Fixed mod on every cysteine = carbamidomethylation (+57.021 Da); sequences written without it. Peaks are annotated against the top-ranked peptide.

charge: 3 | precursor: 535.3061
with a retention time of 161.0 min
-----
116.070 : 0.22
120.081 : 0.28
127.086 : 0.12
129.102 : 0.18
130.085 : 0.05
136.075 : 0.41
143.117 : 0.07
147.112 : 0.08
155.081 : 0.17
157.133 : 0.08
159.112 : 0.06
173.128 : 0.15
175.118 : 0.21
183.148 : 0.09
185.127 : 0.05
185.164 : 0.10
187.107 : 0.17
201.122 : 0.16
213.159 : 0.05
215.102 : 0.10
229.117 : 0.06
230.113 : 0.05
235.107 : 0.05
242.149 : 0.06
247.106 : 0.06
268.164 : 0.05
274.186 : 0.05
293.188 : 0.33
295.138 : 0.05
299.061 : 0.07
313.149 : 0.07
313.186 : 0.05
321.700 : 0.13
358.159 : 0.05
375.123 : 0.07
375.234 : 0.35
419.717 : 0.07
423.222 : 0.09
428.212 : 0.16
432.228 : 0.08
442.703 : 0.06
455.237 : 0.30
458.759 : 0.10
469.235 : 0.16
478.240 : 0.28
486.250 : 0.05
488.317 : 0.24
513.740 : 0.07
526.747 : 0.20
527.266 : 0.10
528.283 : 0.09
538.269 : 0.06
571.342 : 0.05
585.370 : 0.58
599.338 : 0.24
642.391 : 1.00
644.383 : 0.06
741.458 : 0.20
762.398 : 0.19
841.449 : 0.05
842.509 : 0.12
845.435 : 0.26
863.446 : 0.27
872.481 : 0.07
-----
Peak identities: 175.118: y1 +R; 274.186: y2 +V; 375.234: y3 +T; 488.317: y4 +I; 585.370: y5 +P; 293.188: y5++; 642.391: y6 +G; 321.700: y6++; 741.458: y7 +V; 842.509: y8 +T; 486.250: b4; 599.338: b5 +I; 762.398: b6 +Y; 863.446: b7 +T; 432.228: b7++; 313.186: y6-NH3++; 845.435: b7-H2O; 423.222: b7-H2O++; 571.342: a5; 127.086: int GP-CO; 155.081: int GP; 173.128: int TV-CO; 201.122: int TV; 229.117: int LD; 268.164: int GPI; 358.159: int LDE; 136.075: Y immonium
Proposed peptides:
- KLDEIYTVGPITVR	0.99
Mass error: -1.0 ppm
Share of listed intensity explained: 59%
Backbone bonds with an ion: 10 of 13
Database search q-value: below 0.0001
Precursor neutral mass: 1602.896 Da

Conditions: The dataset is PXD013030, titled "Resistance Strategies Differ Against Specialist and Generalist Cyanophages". Recorded for this sample: organism: Synechococcus; treatment: cyanophage infection. For digestion, trypsin was used. Fragmentation: HCD; instrument: Q Exactive.